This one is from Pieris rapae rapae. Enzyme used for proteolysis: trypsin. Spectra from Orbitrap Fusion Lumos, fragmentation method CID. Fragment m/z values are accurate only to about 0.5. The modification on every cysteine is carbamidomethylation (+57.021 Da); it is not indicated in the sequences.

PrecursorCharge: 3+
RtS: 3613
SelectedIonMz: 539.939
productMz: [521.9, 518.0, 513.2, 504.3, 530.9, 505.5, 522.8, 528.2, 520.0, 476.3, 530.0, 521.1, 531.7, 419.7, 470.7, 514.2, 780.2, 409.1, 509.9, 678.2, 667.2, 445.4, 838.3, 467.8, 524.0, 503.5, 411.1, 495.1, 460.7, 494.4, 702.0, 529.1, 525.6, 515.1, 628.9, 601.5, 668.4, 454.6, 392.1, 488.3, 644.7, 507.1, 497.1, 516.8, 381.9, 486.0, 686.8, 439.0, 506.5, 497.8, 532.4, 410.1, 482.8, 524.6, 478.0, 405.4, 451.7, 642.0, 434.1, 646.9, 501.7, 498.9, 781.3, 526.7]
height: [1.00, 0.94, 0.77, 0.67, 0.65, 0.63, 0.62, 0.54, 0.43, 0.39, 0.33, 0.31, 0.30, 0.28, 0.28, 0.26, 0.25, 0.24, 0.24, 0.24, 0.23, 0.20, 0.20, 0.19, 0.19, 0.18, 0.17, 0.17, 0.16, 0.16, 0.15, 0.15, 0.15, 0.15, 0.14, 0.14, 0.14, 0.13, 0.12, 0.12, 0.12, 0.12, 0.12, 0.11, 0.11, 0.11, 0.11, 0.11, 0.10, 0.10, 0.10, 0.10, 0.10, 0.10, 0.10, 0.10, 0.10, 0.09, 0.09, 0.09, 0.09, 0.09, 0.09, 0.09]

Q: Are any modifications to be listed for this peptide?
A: None.

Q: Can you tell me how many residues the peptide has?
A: Its length is 13 residues.

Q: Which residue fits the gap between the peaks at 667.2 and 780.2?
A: That is a gap of 113.0, so it matches leucine or isoleucine (L/I) (residue mass 113.1).

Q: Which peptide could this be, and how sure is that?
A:
#1 LLHSNICLEEYAR: 0.95

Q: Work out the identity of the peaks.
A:
b8^2	476.3
b7^2	419.7
y7^2	470.7
y6	780.2
y3	409.1
b6	678.2
y5	667.2
b7	838.3
b11^2	686.8
y6+i	781.3

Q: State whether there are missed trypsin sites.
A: Missed cleavages: none.